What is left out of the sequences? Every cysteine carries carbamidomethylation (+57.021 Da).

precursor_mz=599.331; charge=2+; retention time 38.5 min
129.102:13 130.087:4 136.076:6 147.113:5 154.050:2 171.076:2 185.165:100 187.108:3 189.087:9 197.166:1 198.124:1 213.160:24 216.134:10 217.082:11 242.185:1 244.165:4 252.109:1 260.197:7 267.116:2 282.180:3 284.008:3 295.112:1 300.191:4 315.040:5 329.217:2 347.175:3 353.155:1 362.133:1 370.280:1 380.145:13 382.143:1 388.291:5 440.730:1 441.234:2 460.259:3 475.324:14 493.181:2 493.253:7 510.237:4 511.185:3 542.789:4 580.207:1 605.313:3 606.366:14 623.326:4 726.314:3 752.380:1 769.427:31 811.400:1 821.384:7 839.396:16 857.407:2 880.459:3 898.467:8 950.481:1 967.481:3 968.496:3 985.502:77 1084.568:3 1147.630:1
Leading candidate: LVSEYMSKKI (99%)
Modifications: none
Molecular formula: C54H92N12O16S
Bond coverage: 8 of 9
Protein match: Alcohol dehydrogenase class-3 (ADH5, P11766)
Peak identities:
mz,ion
136.076,immonium Y
185.165,a2
187.108,int VS
189.087,int SE-CO
198.124,int SK-H2O
213.160,b2
216.134,int SK
217.082,int SE
242.185,y2-H2O
260.197,y2
267.116,int YM-CO
282.180,b3-H2O
295.112,int YM
300.191,b3
347.175,int MSK
362.133,int SEY-H2O
370.280,y3-H2O
380.145,int SEY
382.143,int YMS
388.291,y3
440.730,y7-H2O(2+)
441.234,y7-H2O(2+)+i
475.324,y4
493.253,y8(2+)
510.237,int YMSK
511.185,int SEYM
542.789,y9(2+)
606.366,y5
769.427,y6
880.459,y7-H2O
898.467,y7
985.502,y8
1084.568,y9

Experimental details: The sample was obtained from Homo sapiens. Ion dissociation was performed by HCD.